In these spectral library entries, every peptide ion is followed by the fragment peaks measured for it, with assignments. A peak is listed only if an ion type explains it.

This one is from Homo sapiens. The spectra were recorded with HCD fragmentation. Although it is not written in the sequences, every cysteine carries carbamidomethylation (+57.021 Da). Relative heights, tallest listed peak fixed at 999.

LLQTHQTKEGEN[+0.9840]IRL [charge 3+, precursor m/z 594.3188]
110.072 / 444 immonium H
199.182 / 999 a2
227.176 / 235 b2
480.254 / 89 y8++
531.284 / 85 b9-H2O++
588.314 / 585 parent-H2O+++
654.825 / 58 y11-NH3++
663.334 / 293 y11++
702.361 / 55 y6
704.852 / 68 y12-H2O++
713.858 / 384 y12++
721.388 / 58 b6
768.884 / 497 y13-H2O++
769.379 / 984 y13-NH3++
777.889 / 567 y13++
822.445 / 61 b7
825.425 / 65 b14++
825.924 / 130 y14-NH3++
834.433 / 372 y14++
959.495 / 166 y8
1060.545 / 262 y9
1171.581 / 75 y10-NH3
1188.610 / 176 y10
Confidence: good, 90%

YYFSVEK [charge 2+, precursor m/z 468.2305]
120.081 / 236 immonium F
129.103 / 161 y1-H2O
130.086 / 89 y1-NH3
136.076 / 999 immonium Y
147.113 / 112 y1
159.113 / 19 int(SV-CO)
187.108 / 24 int(SV)
217.098 / 53 int(FS-H2O)
229.119 / 62 int(VE)
235.107 / 17 int(FS)
258.146 / 162 y2-H2O
276.156 / 123 y2
283.144 / 21 int(YF-CO)
299.140 / 612 a2
311.139 / 17 int(YF)
327.134 / 55 b2
375.225 / 58 y3
380.163 / 16 int(YFS-H2O)
398.173 / 14 int(YFS)
462.256 / 122 y4
463.219 / 19 int(FSVE)
591.312 / 26 y5-H2O
609.326 / 428 y5
772.390 / 147 y6
Confidence: firm, 99%

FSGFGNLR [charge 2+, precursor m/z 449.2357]
120.081 / 999 immonium F
158.093 / 24 y1-NH3
175.120 / 94 y1
207.113 / 365 a2
217.098 / 54 b2-H2O
235.108 / 98 b2
271.179 / 23 y2-NH3
274.120 / 72 b3-H2O
288.204 / 27 y2
292.132 / 32 b3
303.676 / 19 y5++
385.222 / 23 y3-NH3
402.248 / 29 y3
442.246 / 20 y4-NH3
459.269 / 261 y4
606.338 / 125 y5
646.339 / 42 y6-NH3
663.359 / 812 y6
732.383 / 65 y7-H2O
733.370 / 35 y7-NH3
750.391 / 594 y7
Confidence: firm, 99%

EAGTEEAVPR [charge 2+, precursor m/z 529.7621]
131.083 / 169 int(GT-CO)
141.067 / 66 int(GT-H2O)
159.078 / 61 int(GT)
173.093 / 327 a2
175.120 / 185 y1
183.077 / 269 b2-H2O
201.088 / 147 b2
213.087 / 33 int(TE-H2O)
231.100 / 34 int(TE)
255.146 / 135 y2-NH3
259.095 / 53 int(EE)
272.173 / 999 y2
341.147 / 236 b4-H2O
371.242 / 266 y3
392.203 / 53 y7-H2O++
401.212 / 33 y7++
420.717 / 116 y8-H2O++
442.280 / 647 y4
470.192 / 102 b5-H2O
553.310 / 63 y5-H2O
571.323 / 888 y5
599.238 / 130 b6-H2O
670.277 / 112 b7-H2O
682.355 / 241 y6-H2O
700.364 / 732 y6
801.416 / 138 y7
858.436 / 734 y8
929.472 / 51 y9
Confidence: firm, 99%

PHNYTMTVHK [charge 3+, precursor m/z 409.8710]
110.072 / 637 immonium H
129.103 / 252 y1-H2O
130.087 / 91 y1-NH3
136.076 / 388 immonium Y
147.114 / 132 y1
173.129 / 24 int(TV-CO)
201.124 / 62 int(TV)
207.125 / 52 a2
235.120 / 999 b2
237.137 / 143 int(VH)
252.111 / 133 int(HN)
266.163 / 486 y2-H2O
284.173 / 391 y2
298.137 / 21 b5-H2O++
320.172 / 87 int(TVH-H2O)
331.154 / 28 b3-H2O
338.183 / 206 int(TVH)
349.164 / 297 b3
383.243 / 110 y3
415.175 / 57 int(HNY)
466.279 / 59 y4-H2O
469.228 / 102 int(MTVH)
484.291 / 333 y4
495.202 / 21 b4-NH3
512.227 / 181 b4
595.266 / 154 b5-H2O
597.325 / 113 y5-H2O
613.280 / 45 b5
615.332 / 234 y5
716.383 / 62 y6
Confidence: firm, 99%